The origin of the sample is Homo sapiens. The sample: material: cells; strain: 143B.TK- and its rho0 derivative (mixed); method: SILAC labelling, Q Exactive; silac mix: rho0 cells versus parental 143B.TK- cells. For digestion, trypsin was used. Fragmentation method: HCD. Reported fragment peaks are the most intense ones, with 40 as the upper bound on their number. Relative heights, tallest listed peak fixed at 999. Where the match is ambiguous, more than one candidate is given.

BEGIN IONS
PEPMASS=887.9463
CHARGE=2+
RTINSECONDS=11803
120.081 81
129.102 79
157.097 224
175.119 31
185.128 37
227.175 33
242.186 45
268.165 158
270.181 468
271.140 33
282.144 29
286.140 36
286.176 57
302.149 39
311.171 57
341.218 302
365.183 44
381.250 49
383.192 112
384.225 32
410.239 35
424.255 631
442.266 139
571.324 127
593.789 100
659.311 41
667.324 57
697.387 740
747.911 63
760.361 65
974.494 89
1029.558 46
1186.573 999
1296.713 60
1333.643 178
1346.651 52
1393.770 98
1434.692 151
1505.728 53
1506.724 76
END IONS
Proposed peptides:
- (+43.01)-LIATFPDTLTYSAYR: 0.90
Modified residues: carbamylation on the N-terminus; Molecular formula: C82H123N19O25; Precursor mass error: -8.8 ppm; Share of listed intensity explained: 73%; Taxon: Homo sapiens; Precursor neutral mass: 1773.878 Da; Stretches of unproven order: P6-D7, T8-L9, Y11-Y14
Fragment ions:
* 120.08 = immonium F
* 129.10 = a1+
* 157.10 = b1+
* 175.12 = y1+
* 185.13 = int. IA
* 242.19 = a2+
* 268.17 = int. IAT-H2O
* 270.18 = b2+
* 286.18 = int. IAT
* 341.22 = b3+
* 424.26 = b4-H2O+
* 442.27 = b4+
* 571.32 = b5-H2O+
* 593.79 = y10++
* 659.31 = y5+
* 667.32 = y11++
* 760.36 = y6+
* 974.49 = y8+
* 1186.57 = y10+
* 1333.64 = y11+
* 1434.69 = y12+
* 1505.73 = y13+
* 1506.72 = y13+ M+1